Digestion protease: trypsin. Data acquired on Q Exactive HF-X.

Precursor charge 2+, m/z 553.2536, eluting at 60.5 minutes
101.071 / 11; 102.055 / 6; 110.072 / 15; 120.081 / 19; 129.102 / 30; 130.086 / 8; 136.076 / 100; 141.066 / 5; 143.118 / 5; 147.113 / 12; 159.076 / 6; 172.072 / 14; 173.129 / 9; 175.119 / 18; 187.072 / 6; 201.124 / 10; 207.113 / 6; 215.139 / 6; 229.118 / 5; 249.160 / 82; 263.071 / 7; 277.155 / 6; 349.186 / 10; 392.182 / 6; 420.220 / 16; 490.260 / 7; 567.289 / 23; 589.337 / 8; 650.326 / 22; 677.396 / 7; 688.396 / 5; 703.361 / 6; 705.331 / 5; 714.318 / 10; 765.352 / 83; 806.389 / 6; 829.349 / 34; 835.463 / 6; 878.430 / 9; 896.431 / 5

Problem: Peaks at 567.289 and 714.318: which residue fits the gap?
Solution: The residue mass of methionine (M) with oxidation is 147.035, which matches the gap of 147.029.

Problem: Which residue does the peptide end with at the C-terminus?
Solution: Residue: arginine (R).

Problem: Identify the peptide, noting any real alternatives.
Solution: YIDM(ox)FASSR 99%

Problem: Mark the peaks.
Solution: Imm-F 120.08, Imm-Y 136.08, int AS-H2O 141.07, int AS 159.08, y1 175.12, int ID-CO 201.12, int ID 229.12, a2 249.16, int DM(ox) 263.07, b2 277.16, y3 349.19, b3 392.18, y4 420.22, y5 567.29, y6-CH4SO 650.33, y6 714.32, y7-CH4SO 765.35, y7 829.35

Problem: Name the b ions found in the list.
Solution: b2 and b3.

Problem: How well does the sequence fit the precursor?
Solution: The computed m/z is 553.2528; the error is therefore +1.5 ppm.

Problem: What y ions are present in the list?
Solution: y1, y3, y4, y5, y6 and y7.